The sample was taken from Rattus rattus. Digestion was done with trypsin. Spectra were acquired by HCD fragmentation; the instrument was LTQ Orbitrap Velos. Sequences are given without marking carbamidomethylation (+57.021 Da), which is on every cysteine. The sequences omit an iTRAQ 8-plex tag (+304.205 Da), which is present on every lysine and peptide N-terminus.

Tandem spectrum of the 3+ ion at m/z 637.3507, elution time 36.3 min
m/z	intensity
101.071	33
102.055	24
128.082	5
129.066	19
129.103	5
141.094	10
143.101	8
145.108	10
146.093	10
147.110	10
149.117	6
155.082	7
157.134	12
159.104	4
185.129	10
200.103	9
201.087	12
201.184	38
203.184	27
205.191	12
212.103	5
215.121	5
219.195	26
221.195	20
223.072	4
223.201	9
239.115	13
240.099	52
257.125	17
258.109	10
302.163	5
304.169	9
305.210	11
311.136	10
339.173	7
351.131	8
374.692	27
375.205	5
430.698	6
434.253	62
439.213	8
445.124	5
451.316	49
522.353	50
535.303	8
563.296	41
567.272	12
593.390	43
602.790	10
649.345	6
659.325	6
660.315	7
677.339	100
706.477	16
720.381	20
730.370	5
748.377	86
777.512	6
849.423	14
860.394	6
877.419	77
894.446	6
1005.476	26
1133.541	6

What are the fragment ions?
101.071 immonium Q; 102.055 immonium E; 157.134 int AL-CO; 185.129 int AL; 200.103 int QA; 201.087 int AE; 240.099 int EQ-H2O; 257.125 int QQ; 258.109 int EQ; 305.210 cleaved tag; 434.253 b1; 451.316 y1; 522.353 y2; 535.303 a2; 563.296 b2; 593.390 y3; 649.345 a3; 659.325 b3-H2O; 660.315 b3-NH3; 677.339 b3; 706.477 y4; 720.381 a4; 730.370 b4-H2O; 748.377 b4; 777.512 y5; 849.423 a5; 860.394 b5-NH3; 877.419 b5; 1005.476 b6; 1133.541 b7

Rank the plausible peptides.
EENAEQQALAAK
Chance of being right: 0.99

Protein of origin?
Structural maintenance of chromosomes protein 3 (Smc3, P97690, Rattus norvegicus), residues 475 to 486 (other genes whose proteins hold it: 1).

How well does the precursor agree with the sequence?
Using the theoretical m/z of 637.3528, one obtains an error of -3.3 ppm.

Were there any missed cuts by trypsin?
No site was missed.